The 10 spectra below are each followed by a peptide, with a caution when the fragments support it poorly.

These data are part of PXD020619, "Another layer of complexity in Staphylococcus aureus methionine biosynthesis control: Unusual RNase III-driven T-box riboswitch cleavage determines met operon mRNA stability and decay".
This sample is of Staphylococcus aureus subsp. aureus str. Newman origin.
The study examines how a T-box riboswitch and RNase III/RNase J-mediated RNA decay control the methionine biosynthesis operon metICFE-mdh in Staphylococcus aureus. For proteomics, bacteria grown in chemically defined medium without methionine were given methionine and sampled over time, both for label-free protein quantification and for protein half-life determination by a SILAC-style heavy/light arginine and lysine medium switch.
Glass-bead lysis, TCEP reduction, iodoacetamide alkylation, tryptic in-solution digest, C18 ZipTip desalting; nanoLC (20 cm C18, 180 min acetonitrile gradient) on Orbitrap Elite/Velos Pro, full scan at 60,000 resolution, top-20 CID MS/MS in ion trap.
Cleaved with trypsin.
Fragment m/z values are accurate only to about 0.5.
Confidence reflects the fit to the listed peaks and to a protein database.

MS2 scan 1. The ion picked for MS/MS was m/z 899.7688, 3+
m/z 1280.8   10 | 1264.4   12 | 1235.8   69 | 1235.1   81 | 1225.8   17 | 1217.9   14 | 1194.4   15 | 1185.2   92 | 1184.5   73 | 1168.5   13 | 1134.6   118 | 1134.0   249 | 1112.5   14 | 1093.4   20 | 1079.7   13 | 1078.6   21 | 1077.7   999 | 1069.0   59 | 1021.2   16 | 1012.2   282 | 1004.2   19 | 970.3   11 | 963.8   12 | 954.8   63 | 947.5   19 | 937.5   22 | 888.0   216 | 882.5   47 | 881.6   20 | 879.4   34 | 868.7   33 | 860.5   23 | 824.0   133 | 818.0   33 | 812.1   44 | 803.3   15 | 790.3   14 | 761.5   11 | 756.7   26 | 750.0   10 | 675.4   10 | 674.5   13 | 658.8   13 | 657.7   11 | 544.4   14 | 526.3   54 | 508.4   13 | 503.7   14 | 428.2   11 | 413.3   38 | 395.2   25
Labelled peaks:
413.3  b4-H2O
526.3  b5-H2O
756.7  y20^3+
824.0  y22^3+
954.8  y17^2+
1012.2  y18^2+
1077.7  y19^2+
1134.0  y20^2+
1184.5  y21^2+
1235.1  y22^2+
Candidate: DITTIMDNGEAYGYATDK[Label:13C(6)15N(2)]IVEYAK[Label:13C(6)15N(2)]
How sure: very likely
Theoretical neutral mass: 2696.2862 Da
Explained intensity: 62%
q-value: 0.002
Protein: Adenine phosphoribosyltransferase (apt, A6QHH7)
Taxon: Staphylococcus aureus

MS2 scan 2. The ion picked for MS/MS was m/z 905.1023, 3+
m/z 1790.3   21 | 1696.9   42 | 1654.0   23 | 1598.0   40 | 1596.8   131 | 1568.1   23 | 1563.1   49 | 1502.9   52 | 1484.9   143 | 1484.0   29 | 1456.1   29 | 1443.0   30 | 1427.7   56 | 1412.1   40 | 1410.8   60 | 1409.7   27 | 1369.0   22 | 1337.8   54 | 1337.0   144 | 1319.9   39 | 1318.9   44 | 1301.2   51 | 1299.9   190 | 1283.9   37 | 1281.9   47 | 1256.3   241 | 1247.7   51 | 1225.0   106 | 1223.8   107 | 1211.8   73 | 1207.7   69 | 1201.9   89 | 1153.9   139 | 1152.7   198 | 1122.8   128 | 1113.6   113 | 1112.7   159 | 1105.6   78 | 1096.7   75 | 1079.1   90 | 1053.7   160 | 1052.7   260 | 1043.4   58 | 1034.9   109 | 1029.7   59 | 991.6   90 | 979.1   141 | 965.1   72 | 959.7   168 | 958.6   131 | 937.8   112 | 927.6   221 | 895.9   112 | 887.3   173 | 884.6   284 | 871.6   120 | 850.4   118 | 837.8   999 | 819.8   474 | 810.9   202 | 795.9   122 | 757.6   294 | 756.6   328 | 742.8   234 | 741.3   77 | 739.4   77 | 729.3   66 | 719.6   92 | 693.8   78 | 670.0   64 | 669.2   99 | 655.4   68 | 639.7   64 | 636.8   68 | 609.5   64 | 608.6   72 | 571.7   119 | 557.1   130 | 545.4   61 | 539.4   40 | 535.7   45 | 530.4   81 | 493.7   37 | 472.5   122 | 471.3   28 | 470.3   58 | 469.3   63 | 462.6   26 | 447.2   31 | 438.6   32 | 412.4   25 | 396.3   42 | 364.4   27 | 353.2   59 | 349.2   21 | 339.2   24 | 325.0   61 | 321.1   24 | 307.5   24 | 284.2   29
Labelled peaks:
396.3  y3-NH3
539.4  y5-H2O
557.1  y11^2+
739.4  y7-H2O
927.6  y9
979.1  b18^2+
1029.7  b9
1034.9  b19-H2O^2+
1079.1  b20^2+
1112.7  y11
1113.6  y11 13C
1122.8  b21^2+
1207.7  b23^2+
1211.8  y12
1256.3  b24-H2O^2+
1502.9  b13
Candidate: HIDTAQSYLNETEVGQGIEASGIDR[Label:13C(6)15N(4)]
How sure: very likely
Theoretical neutral mass: 2712.2866 Da
Explained intensity: 17%
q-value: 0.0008
Protein: Aldo/keto reductase family protein (NWMN_2104, A0A0H3KEC0)
Taxon: Staphylococcus aureus

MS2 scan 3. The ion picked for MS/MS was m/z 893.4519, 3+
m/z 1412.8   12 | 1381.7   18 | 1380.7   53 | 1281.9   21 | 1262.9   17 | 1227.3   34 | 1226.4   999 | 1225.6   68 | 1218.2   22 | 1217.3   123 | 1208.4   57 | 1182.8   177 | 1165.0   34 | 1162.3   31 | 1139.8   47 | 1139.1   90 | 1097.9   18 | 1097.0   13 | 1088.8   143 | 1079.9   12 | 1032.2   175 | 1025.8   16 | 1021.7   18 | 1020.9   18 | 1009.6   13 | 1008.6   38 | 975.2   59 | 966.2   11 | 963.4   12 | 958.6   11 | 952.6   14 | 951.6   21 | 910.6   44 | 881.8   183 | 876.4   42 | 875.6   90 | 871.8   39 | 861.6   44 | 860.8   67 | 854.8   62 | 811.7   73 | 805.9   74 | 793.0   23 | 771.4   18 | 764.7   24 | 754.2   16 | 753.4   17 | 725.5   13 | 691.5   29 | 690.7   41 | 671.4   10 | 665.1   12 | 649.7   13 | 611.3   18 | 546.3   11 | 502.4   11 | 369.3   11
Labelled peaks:
811.7  y15^2+
910.6  y17^2+
975.2  y18^2+
1032.2  y19^2+
1088.8  y20^2+
1139.1  y21^2+
1182.8  y22^2+
1217.3  y23-H2O^2+
1226.4  y23^2+
Candidate: VQSSTLNEVVTDAISMNPTPTDK[Label:13C(6)15N(2)]GR[Label:13C(6)15N(4)]
How sure: near certain
Theoretical neutral mass: 2677.3348 Da
Explained intensity: 56%
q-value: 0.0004
Protein: GTPase Der (der, A6QH24)
Taxon: Staphylococcus aureus

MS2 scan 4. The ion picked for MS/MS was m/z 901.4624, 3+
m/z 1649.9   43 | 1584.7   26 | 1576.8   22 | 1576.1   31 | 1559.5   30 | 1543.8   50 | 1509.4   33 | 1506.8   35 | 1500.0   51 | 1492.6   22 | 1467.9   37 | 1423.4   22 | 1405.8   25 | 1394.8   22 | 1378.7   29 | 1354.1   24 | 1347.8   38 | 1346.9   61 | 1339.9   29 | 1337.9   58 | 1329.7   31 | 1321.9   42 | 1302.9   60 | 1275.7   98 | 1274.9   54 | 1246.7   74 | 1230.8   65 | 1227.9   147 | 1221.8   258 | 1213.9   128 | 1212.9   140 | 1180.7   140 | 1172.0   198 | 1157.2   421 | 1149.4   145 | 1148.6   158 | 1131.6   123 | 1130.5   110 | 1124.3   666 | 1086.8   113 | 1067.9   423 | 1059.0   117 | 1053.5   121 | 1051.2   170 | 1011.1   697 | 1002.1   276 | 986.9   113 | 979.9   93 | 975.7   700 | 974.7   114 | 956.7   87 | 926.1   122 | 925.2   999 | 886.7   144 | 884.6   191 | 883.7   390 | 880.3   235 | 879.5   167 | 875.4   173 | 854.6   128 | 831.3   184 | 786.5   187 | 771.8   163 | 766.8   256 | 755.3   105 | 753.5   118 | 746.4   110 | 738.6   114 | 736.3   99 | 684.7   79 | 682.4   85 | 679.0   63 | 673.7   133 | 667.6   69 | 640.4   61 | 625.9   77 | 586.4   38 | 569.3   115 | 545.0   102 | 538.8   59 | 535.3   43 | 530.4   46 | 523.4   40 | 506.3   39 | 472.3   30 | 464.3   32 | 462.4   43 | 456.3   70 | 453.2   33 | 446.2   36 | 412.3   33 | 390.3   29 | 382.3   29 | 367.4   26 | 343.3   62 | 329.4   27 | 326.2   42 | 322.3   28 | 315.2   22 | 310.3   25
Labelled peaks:
315.2  a3
326.2  b3-NH3
343.3  b3
456.3  b4
569.3  b5
673.7  y12^2+
679.0  b13^2+
682.4  b6
736.3  b7-NH3
738.6  y13^2+
753.5  b7
766.8  y14^2+
831.3  y15^2+
854.6  b8
925.2  y17^2+
975.7  y18^2+
1002.1  y19-H2O^2+
1011.1  y19^2+
1067.9  y20^2+
1124.3  y21^2+
1180.7  y22^2+
1227.9  b12
1274.9  b24^2+
Candidate: NEVIIIATGMQGEPVEALSQMAQHK[Label:13C(6)15N(2)]
How sure: very likely
Theoretical neutral mass: 2701.3659 Da
Explained intensity: 46%
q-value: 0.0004
Protein: Ribonuclease J 2 (rnj2, Q99UJ7)
Taxon: Staphylococcus aureus

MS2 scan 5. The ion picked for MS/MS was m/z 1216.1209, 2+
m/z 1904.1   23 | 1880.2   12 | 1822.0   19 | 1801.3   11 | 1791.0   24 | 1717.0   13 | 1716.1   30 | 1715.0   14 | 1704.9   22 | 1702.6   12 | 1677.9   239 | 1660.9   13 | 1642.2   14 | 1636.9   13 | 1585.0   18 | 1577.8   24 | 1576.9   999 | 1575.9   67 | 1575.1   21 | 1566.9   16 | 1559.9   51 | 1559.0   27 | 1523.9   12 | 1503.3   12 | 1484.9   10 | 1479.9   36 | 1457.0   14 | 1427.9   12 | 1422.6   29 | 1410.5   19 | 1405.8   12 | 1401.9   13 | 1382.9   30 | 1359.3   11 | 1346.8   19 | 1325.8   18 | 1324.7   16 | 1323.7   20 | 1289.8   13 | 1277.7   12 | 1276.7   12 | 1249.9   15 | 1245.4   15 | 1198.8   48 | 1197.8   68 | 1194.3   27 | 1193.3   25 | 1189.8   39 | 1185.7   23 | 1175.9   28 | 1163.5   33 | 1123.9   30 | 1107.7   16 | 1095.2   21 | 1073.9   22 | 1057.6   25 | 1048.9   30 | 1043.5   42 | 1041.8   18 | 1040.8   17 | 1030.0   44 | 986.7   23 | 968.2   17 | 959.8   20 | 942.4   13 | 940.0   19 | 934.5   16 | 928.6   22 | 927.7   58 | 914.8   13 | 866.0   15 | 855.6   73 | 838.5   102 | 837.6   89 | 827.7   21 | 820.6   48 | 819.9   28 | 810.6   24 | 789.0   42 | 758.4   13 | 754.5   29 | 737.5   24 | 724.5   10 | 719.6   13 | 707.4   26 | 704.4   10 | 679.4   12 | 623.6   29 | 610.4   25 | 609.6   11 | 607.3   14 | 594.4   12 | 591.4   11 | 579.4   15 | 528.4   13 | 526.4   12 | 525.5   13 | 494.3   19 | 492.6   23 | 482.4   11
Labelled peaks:
610.4  y5
737.5  b7-NH3
754.5  b7
789.0  y14^2+
827.7  a8
837.6  b8-H2O
838.5  b8-NH3
986.7  y8
1095.2  y20^2+
1382.9  y12
1479.9  y13
1559.0  y14-H2O
1576.9  y14
1577.8  y14 13C
1677.9  y15
1791.0  y16
1904.1  y17
Candidate: NQLGDLLTPPGNPQNFDLNEVK[Label:13C(6)15N(2)]
How sure: near certain
Theoretical neutral mass: 2430.2271 Da
Explained intensity: 50%
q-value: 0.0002
Protein: Uncharacterized protein (NWMN_1499, A0A0H3K8U2)
Taxon: Staphylococcus aureus

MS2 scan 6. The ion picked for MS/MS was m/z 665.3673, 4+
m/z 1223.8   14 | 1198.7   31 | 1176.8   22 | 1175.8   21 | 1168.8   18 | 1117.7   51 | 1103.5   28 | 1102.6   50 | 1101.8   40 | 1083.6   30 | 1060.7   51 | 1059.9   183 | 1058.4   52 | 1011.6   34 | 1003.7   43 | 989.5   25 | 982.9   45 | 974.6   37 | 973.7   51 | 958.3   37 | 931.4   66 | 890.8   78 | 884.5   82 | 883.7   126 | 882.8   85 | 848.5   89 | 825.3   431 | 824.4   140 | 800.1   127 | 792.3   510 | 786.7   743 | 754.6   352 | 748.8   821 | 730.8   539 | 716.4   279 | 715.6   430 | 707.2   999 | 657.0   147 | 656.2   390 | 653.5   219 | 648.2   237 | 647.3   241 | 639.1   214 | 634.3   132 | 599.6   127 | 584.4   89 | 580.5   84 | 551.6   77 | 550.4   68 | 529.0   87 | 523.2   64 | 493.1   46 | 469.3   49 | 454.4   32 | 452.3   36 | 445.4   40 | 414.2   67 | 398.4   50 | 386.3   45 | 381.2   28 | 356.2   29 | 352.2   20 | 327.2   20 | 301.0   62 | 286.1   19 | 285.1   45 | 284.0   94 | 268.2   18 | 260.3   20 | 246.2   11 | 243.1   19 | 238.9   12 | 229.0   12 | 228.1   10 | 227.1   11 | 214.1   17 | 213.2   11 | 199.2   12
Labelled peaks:
381.2  b4-NH3
452.3  b5-NH3
454.4  y4
469.3  b5
707.2  y19^3+
715.6  y12^2+
716.4  y6
730.8  b15^2+ or y20^3+
754.6  y21^3+
792.3  y22^3+
825.3  y23^3+
882.8  y15^2+
1011.6  y18^2+
1059.9  y19^2+
Candidate: GQVLAAPGSITPHTEFK[Label:13C(6)15N(2)]AEVYVLSK[Label:13C(6)15N(2)]
How sure: near certain
Theoretical neutral mass: 2657.4400 Da
Explained intensity: 41%
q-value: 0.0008
Protein: Elongation factor Tu (tuf, A6QEK0)
Taxon: Staphylococcus aureus

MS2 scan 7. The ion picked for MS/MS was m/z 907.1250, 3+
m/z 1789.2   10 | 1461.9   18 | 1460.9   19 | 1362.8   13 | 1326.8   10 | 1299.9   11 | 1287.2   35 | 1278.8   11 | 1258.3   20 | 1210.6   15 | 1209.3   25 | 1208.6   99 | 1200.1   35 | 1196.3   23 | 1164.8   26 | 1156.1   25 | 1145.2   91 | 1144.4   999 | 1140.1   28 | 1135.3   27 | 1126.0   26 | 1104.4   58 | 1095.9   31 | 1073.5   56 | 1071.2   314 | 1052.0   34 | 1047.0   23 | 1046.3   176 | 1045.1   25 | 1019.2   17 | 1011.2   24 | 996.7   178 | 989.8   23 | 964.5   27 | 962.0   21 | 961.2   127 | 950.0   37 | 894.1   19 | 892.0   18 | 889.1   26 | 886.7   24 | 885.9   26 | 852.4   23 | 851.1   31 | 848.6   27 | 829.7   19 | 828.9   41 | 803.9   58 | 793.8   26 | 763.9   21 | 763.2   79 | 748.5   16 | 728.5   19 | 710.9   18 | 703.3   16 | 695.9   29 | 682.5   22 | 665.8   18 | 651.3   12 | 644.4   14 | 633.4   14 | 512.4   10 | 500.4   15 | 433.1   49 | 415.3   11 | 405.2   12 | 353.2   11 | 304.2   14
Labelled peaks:
433.1  b4
763.2  y20^3+
961.2  y16^2+
996.7  y17^2+
1046.3  y18^2+
1095.9  y19^2+
1135.3  y20-H2O^2+
1144.4  y20^2+
1156.1  b21^2+
1208.6  y21^2+
Candidate: FGVEPVVAINAFIH[Carbamidomethyl]DTDAEVEYVK
How sure: long shot
Could also be: FGVEPVVAINAFIHDTDAE[Carbamidomethyl]VEYVK (long shot); FGVEPVVAINAFIHDTDAEVE[Carbamidomethyl]YVK (long shot)
The site of the modification is ambiguous.

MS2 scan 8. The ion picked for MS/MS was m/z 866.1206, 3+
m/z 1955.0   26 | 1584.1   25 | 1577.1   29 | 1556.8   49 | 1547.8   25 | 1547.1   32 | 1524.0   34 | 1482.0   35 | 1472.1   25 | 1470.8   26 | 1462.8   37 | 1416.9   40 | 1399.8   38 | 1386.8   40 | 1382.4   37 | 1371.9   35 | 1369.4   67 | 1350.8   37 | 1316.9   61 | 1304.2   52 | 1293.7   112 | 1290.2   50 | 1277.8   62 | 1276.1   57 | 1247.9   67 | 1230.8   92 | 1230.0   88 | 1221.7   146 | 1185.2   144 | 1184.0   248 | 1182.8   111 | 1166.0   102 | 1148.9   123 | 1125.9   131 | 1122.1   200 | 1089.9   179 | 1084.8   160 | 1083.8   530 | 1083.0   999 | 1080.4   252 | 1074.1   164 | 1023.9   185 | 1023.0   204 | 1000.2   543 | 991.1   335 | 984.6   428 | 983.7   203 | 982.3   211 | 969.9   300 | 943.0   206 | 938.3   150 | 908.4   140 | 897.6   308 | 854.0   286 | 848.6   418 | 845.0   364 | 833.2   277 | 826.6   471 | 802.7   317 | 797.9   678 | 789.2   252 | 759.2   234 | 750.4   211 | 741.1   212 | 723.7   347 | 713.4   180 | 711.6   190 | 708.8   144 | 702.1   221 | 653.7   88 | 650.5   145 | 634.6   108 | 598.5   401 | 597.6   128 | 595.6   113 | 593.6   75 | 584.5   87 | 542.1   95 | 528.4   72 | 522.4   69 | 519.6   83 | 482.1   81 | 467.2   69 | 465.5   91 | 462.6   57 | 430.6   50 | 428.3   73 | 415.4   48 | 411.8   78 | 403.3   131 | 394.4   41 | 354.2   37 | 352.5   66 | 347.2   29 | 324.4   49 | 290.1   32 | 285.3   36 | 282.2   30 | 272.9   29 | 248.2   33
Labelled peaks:
354.2  y3
598.5  y5
634.6  b12-H2O^2+
711.6  y6
750.4  b14^2+ or y21^3+
826.6  y7
897.6  y8
984.6  y9
991.1  b19-H2O^2+
1000.2  b19^2+
1122.1  b21^2+
1148.9  b22-H2O^2+
1221.7  b23^2+
1524.0  y14
Candidate: FNSDASK[Label:13C(6)15N(2)]EEGIVLTISADLPFAQK[Label:13C(6)15N(2)]
How sure: toss-up

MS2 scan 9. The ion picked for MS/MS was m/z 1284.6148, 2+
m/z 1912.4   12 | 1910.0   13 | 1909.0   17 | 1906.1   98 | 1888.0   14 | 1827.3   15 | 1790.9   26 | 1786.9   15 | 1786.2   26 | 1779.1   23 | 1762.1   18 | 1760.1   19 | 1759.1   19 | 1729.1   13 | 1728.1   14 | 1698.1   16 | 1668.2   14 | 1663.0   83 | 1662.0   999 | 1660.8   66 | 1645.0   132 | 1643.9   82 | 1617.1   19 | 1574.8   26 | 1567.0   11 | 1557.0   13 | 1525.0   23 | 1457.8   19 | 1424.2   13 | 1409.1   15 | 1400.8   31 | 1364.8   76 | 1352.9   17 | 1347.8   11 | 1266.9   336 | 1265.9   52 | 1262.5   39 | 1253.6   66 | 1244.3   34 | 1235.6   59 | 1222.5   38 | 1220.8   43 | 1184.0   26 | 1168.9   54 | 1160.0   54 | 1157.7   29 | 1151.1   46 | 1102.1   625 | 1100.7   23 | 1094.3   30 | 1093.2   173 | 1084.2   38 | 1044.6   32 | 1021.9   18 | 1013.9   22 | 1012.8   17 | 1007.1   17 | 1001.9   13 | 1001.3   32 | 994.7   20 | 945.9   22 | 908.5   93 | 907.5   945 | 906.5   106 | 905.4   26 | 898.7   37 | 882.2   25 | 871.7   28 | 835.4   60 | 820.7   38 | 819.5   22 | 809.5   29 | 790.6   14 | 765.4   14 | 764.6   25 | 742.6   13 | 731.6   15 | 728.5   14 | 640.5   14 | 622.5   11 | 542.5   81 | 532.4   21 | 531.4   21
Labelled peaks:
542.5  y4
764.6  a6
898.7  y8
907.5  b7
908.5  b7 13C
994.7  y9-H2O
1044.6  b8
1093.2  y19-H2O^2+
1102.1  y19^2+
1157.7  b9
1168.9  y11
1265.9  y12-NH3
1400.8  b11
1525.0  y14
1643.9  y15-H2O
1645.0  y15-NH3
1662.0  y15
1663.0  y15 13C
Candidate: SYDR[Label:13C(6)15N(4)]PYDHLENGVNGVTVEDIR[Label:13C(6)15N(4)]
How sure: near certain
Theoretical neutral mass: 2567.2155 Da
Explained intensity: 63%
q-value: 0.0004
Protein: D-alanine aminotransferase (dat, P63511)
Taxon: Staphylococcus aureus

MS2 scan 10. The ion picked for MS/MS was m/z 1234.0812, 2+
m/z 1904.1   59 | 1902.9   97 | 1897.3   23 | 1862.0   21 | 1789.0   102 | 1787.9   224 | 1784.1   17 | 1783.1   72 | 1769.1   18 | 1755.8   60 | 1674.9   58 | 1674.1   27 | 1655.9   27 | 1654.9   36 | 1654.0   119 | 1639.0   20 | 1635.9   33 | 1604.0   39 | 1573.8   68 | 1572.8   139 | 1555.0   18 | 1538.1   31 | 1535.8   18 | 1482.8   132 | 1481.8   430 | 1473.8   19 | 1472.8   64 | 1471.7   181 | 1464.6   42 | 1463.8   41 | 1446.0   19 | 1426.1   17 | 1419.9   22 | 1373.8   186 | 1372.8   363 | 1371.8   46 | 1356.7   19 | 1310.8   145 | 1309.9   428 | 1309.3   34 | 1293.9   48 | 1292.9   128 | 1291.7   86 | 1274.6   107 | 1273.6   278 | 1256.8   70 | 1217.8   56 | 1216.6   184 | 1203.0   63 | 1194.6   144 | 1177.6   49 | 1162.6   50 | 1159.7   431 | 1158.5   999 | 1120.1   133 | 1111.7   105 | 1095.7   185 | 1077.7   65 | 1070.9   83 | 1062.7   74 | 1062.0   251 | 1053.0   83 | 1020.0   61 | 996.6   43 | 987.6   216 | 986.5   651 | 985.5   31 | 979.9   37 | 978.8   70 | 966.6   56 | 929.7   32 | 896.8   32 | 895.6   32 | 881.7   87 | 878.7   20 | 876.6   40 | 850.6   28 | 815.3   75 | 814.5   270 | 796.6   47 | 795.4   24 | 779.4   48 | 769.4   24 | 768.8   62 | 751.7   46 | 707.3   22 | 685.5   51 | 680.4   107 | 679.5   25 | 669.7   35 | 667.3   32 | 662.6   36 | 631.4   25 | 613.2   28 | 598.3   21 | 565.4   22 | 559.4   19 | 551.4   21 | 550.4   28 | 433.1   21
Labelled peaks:
565.4  b5
667.3  y6-H2O
680.4  b6
685.5  y6
814.5  y7
815.3  y7 13C
878.7  b8-NH3
895.6  b8
929.7  y8
986.5  y9
987.6  y9 13C
996.6  b9
1020.0  y19^2+
1070.9  y20^2+
1077.7  b10-H2O
1095.7  b10
1120.1  y21^2+
1158.5  y11
1159.7  y11 13C
1177.6  b11-NH3
1194.6  b11
1273.6  y12
1274.6  y12 13C
1291.7  b12-H2O
1309.9  b12
1310.8  b12 13C
1372.8  y13
1373.8  y13 13C
1463.8  b14-H2O
1471.7  y14
1472.8  y14 13C
1481.8  b14
1482.8  b14 13C
1572.8  y15
1573.8  y15 13C
1635.9  b16-H2O
1654.0  b16
1654.9  b16 13C
1787.9  y17
1789.0  y17 13C
1902.9  y18
1904.1  y18 13C
Candidate: VEVTK[Label:13C(6)15N(2)]DNTTVVDGDGDENSIDAR[Label:13C(6)15N(4)]
How sure: near certain
Theoretical neutral mass: 2466.1477 Da
Explained intensity: 72%
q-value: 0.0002
Protein: Chaperonin GroEL (groEL, A6QIM7)
Taxon: Staphylococcus aureus